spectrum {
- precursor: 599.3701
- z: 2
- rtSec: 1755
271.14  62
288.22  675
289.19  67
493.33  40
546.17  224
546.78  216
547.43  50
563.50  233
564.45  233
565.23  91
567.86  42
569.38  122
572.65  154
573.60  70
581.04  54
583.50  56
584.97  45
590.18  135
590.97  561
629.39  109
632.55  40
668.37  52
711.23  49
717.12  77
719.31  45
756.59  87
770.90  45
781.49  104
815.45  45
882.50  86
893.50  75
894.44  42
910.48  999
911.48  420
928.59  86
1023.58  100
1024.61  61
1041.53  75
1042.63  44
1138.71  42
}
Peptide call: RLIGEVIELR
Probability correct: 0.99
Competing matches: none found
Mods: none | Calculated monoisotopic mass: 1196.7241 Da | Share of listed intensity explained: 56% | Bonds covered: 8 of 9 | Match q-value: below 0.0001
Peak annotations:
288.22	y2
629.39	y5
815.45	y7
928.59	y8
1041.53	y9
569.38	b5
668.37	b6
781.49	b7
910.48	b8
1023.58	b9
271.14	y2-NH3
893.50	b8-NH3
882.50	a8
590.18	precursor-H2O 2+
894.44	b8-NH3 iso1
911.48	b8 iso1
1042.63	y9 iso1

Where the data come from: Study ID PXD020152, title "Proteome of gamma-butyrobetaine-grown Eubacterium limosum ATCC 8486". Taxonomy: Eubacterium limosum. Experimental condition: strain: ATCC 8486; genome: CP019962.1; material: cells; treatment: gamma-butyrobetaine as growth substrate; dose: 50 mM; medium: defined anaerobic low salt medium. Protease for the digest: trypsin. Instrument of acquisition: Orbitrap Fusion. Fragment m/z values are accurate only to about 0.5.